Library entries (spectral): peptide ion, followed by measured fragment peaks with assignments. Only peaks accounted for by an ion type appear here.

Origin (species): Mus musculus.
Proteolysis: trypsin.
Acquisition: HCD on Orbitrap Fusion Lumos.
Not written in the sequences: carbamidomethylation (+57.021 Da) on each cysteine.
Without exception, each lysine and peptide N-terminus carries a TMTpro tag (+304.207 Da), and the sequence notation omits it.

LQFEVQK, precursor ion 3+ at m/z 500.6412
{101.071, 96} (imm Q)
{102.055, 166} (imm E)
{120.081, 546} (imm F)
{226.164, 51} (y1^2+)
{228.134, 43} (internal-VQ)
{277.118, 136} (internal-FE)
{281.679, 101} (y2-NH3^2+)
{305.215, 179} (whole tag)
{390.304, 88} (a1)
{418.299, 495} (b1)
{451.320, 684} (y1)
{518.362, 63} (a2)
{546.357, 1000} (b2)
{561.369, 78} (y2-H2O)
{562.352, 274} (y2-NH3)
{579.379, 424} (y2)
{665.431, 128} (a3)
{678.448, 185} (y3)
{693.426, 449} (b3)
{794.474, 103} (a4)
{822.469, 530} (b4)
Match confidence: firm, 99%

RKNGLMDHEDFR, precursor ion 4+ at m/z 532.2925
{110.072, 44} (imm H)
{120.081, 29} (imm F)
{158.093, 23} (y1-NH3)
{175.119, 117} (y1)
{305.161, 55} (y2-NH3)
{322.188, 1000} (y2)
{352.162, 34} (y5^2+)
{382.136, 35} (internal-DHE)
{437.215, 49} (y3)
{475.284, 309} (b7^3+)
{520.970, 40} (b8^3+)
{521.305, 44} (b8^3+ M+1)
{524.333, 38} (b4-NH3^2+)
{528.037, 66} (p-NH3^4+)
{528.287, 68} (p-NH3^4+ M+1)
{563.985, 40} (b9^3+)
{566.258, 41} (y4)
{580.875, 23} (b5-NH3^2+)
{602.327, 353} (b10^3+)
{703.318, 205} (y5)
{703.907, 40} (b7-NH3^2+)
{712.423, 58} (b7^2+)
{818.344, 22} (y6)
{824.424, 74} (y11-H2O^2+)
{824.925, 92} (y11-H2O^2+ M+1)
{825.428, 154} (y11-H2O^2+ M+2)
{949.385, 26} (y7)
Match confidence: firm, 99%

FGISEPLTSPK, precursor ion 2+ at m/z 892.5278
{183.149, 29} (internal-PL-CO)
{211.144, 21} (internal-PL)
{294.181, 33} (internal-PLT-H2O)
{305.215, 191} (whole tag)
{312.192, 24} (internal-PLT)
{424.288, 121} (a1)
{451.320, 213} (y1)
{452.283, 295} (b1)
{509.305, 352} (b2)
{548.373, 1000} (y2)
{594.394, 186} (a3)
{617.394, 33} (y3-H2O)
{622.389, 330} (b3)
{635.405, 338} (y3)
{681.427, 29} (a4)
{691.411, 57} (b4-H2O)
{709.421, 237} (b4)
{736.454, 225} (y4)
{810.469, 132} (a5)
{820.453, 132} (b5-H2O)
{838.464, 628} (b5)
{849.536, 35} (y5)
{883.525, 46} (p-H2O^2+)
{928.583, 49} (y6-H2O)
{935.517, 71} (b6)
{946.590, 488} (y6)
{1020.605, 57} (a7)
{1048.602, 154} (b7)
{1057.624, 38} (y7-H2O)
{1075.630, 37} (y7)
{1121.657, 31} (a8)
{1131.634, 61} (b8-H2O)
{1149.647, 88} (b8)
{1162.664, 78} (y8)
{1218.673, 67} (b9-H2O)
{1236.680, 78} (b9)
{1332.771, 45} (y10)
Match confidence: firm, 99%

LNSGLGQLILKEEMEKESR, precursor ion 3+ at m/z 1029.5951
{175.119, 468} (y1)
{262.151, 884} (y2)
{305.214, 910} (whole tag)
{390.304, 433} (a1)
{391.195, 248} (y3)
{418.299, 1000} (b1)
{532.340, 664} (b2)
{619.373, 306} (b3)
{676.392, 879} (b4)
{789.479, 511} (b5)
{823.504, 660} (y4)
{846.502, 434} (b6)
{873.560, 167} (b11^2+)
{874.060, 235} (b11^2+ M+1)
{938.087, 245} (b12^2+)
{944.029, 230} (y10^2+)
{952.534, 370} (y5)
{974.562, 687} (b7)
{1023.923, 392} (p-NH3^3+)
{1083.583, 413} (y6)
{1087.644, 352} (b8)
{1200.728, 302} (b9)
{1212.624, 517} (y7)
{1313.811, 273} (b10)
{1335.255, 186} (y18^2+)
{1341.671, 425} (y8)
{1773.974, 324} (y9)
{1887.046, 326} (y10)
Match confidence: firm, 99%

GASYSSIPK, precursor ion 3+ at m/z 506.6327
{136.076, 468} (imm Y)
{274.690, 324} (y2^2+)
{305.215, 91} (whole tag)
{362.236, 36} (b1)
{433.273, 123} (b2)
{451.320, 351} (y1)
{492.310, 19} (a3)
{502.295, 166} (b3-H2O)
{520.306, 439} (b3)
{548.373, 1000} (y2)
{655.375, 38} (a4)
{665.359, 26} (b4-H2O)
{683.369, 140} (b4)
{752.391, 128} (b5-H2O)
{770.401, 107} (b5)
{829.438, 57} (a6)
{839.422, 434} (b6-H2O)
{857.429, 181} (b6)
{952.509, 19} (b7-H2O)
Match confidence: firm, 99%

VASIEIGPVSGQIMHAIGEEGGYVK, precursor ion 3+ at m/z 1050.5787
{110.071, 482} (imm H)
{209.102, 198} (internal-HA)
{305.215, 347} (whole tag)
{404.284, 717} (b1)
{451.321, 913} (y1)
{475.321, 401} (b2)
{550.392, 345} (y2)
{562.353, 366} (b3)
{675.438, 265} (b4)
{804.483, 1000} (b5)
{827.491, 253} (y5)
{917.566, 885} (b6)
{956.540, 236} (y6)
{974.582, 708} (b7)
{1142.603, 551} (y8)
{1255.689, 376} (y9)
Match confidence: firm, 99%